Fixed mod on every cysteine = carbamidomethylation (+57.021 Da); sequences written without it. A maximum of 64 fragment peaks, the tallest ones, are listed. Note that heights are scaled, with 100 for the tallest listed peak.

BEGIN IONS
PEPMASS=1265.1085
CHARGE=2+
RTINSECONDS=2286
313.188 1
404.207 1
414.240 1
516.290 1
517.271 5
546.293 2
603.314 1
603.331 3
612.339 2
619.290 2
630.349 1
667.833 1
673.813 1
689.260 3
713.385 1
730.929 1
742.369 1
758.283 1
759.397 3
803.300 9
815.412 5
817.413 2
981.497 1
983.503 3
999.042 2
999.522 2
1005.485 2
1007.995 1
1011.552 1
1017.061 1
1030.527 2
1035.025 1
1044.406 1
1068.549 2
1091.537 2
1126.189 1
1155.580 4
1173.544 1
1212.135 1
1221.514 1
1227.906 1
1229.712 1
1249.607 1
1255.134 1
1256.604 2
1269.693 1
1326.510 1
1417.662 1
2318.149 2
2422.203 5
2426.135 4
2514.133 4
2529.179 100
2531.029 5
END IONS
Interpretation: TCDSPQNPVDFISGPVPDSPFPR
Est. probability: 90%
Alternative assignments: nothing close
Modifications: only the fixed ones
Chemical formula: C111H165N29O37S
Intensity explained: 61%
Bond coverage: 7 of 22
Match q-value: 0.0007
Order taken from the database: T1-Q6, P8-I12, G14-V16, P17-D18, P20-R23
Matched peaks: y4 516.29 | y5 603.33 | b6 689.26 | b7 803.30 | y7 815.41 | y10 1068.55 | y11 1155.58 | prec 2529.18

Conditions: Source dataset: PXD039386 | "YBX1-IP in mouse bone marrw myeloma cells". The biological material was derived from Mus musculus. Sample conditions: material: bone marrow myeloma cells; treatment: immunoprecipitation with anti-YBX1 antibody; extract: YBX1 immunoprecipitate, in-gel trypsin digest. The protein sample was treated with trypsin for digestion. Acquired on Q Exactive HF with CID.